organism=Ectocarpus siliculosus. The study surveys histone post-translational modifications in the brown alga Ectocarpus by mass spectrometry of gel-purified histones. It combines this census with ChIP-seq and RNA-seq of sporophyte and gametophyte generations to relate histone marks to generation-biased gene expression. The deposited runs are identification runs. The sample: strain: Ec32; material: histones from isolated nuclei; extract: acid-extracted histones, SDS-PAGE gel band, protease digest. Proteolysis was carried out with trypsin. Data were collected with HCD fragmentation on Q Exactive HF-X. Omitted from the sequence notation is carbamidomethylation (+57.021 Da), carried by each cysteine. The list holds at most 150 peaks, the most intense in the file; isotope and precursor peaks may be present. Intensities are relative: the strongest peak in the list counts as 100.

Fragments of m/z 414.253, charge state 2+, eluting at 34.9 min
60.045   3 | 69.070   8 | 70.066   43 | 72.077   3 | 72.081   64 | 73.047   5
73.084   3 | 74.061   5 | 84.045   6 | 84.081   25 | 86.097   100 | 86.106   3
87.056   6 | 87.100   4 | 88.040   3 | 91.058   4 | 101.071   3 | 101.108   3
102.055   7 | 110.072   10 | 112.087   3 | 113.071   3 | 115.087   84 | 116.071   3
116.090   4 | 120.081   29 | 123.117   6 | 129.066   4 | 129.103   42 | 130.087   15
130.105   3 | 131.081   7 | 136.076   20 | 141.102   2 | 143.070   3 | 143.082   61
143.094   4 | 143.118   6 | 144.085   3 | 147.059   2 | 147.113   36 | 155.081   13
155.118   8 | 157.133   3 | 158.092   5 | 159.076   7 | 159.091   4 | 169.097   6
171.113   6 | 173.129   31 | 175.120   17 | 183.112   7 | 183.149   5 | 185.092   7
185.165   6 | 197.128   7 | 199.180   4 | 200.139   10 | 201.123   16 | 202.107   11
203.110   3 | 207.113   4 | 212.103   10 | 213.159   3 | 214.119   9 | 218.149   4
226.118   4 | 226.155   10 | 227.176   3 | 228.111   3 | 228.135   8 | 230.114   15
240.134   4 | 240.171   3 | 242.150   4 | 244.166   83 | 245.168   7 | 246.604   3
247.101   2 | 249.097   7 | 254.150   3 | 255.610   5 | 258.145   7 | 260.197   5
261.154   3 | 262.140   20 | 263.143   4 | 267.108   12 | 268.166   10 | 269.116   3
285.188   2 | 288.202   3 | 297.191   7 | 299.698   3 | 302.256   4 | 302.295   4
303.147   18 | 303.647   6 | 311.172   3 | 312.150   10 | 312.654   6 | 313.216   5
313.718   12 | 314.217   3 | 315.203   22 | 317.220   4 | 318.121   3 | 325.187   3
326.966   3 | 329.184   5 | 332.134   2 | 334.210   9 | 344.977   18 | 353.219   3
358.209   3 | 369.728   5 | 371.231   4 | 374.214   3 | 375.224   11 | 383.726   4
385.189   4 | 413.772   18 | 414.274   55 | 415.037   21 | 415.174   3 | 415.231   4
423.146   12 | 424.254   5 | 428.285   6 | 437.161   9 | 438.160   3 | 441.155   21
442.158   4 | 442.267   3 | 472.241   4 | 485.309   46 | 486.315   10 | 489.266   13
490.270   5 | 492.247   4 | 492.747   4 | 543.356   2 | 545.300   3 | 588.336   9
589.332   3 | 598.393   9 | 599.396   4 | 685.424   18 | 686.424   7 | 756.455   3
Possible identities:
1. AASLGLAPK | secure
Modifications: none; Share of listed intensity explained: 52%; Bonds covered: 8 of 8; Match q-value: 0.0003; From protein: Dihydroorotate dehydrogenase (quinone), mitochondrial (Esi_0000_0145, D8LB11); Protein positions: 121-129; Organism: Ectocarpus siliculosus
Peak labels: 60.045: imm S, 70.066: imm P, 84.081: imm K-17, 86.097: imm L/I, 87.100: imm L/I+i, 101.108: imm K, 115.087: a2, 116.090: a2+i, 129.103: y1-18, 130.087: y1-17, 130.105: y1-18+i, 131.081: internal-AS-28, 141.102: internal-AP-28, 143.082: b2, 143.118: internal-LG-28, 144.085: b2+i, 147.113: y1, 159.076: internal-AS, 169.097: internal-AP, 171.113: internal-LG, 173.129: internal-SL-28, 183.112: internal-SL-18, 201.123: internal-SL, 212.103: b3-18, 226.155: y2-18, 230.114: b3, 240.134: internal-SLG-18, 242.150: internal-GLA, 244.166: y2, 245.168: y2+i, 258.145: internal-SLG, 297.191: y3-18, 299.698: y6^2, 315.203: y3, 325.187: b4-18, 329.184: internal-ASLG, 334.210: y7-18^2, 369.728: y8-18^2, 371.231: internal-SLGL, 428.285: y4, 485.309: y5, 486.315: y5+i, 598.393: y6, 599.396: y6+i, 685.424: y7, 686.424: y7+i, 756.455: y8